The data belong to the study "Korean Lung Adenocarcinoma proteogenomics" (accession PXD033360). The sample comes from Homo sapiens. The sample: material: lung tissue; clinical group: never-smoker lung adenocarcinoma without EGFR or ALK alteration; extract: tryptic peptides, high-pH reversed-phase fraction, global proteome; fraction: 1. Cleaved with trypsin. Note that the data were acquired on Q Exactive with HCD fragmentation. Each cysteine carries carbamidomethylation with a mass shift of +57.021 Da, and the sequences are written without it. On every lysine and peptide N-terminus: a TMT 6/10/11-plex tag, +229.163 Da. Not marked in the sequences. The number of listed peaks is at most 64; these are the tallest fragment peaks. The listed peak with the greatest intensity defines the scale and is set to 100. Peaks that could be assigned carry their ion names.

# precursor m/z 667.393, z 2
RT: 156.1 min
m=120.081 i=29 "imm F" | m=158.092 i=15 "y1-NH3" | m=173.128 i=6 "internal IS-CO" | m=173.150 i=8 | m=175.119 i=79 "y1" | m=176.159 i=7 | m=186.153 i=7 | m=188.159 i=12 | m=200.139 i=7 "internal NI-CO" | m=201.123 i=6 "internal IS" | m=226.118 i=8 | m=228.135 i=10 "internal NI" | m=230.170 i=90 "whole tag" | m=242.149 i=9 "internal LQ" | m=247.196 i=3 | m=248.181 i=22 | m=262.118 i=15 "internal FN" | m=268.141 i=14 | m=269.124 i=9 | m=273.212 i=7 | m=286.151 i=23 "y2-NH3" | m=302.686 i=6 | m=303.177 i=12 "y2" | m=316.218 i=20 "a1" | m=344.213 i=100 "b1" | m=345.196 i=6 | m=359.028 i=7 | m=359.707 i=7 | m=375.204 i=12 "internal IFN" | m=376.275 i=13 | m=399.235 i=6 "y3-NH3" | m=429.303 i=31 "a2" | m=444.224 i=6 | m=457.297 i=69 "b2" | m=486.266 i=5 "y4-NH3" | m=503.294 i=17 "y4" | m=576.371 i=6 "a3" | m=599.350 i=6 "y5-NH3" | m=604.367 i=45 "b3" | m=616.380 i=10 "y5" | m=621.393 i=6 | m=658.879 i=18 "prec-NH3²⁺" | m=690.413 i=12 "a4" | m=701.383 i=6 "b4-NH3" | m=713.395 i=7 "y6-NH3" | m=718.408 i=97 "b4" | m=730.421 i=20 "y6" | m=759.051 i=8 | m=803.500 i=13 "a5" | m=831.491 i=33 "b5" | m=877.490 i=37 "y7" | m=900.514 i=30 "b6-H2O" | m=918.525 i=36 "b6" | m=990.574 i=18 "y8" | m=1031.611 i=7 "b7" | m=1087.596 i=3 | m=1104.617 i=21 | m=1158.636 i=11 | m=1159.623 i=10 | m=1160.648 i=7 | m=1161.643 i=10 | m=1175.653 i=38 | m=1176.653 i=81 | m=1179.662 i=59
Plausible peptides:
1. NIFNISLQR	99%
Calculated monoisotopic mass: 1332.7717 Da
Cleavages seen: 8 of 8
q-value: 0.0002
Protein match: Arylamine N-acetyltransferase 1 (NAT1, P18440)
Measured neutral mass: 1332.771 Da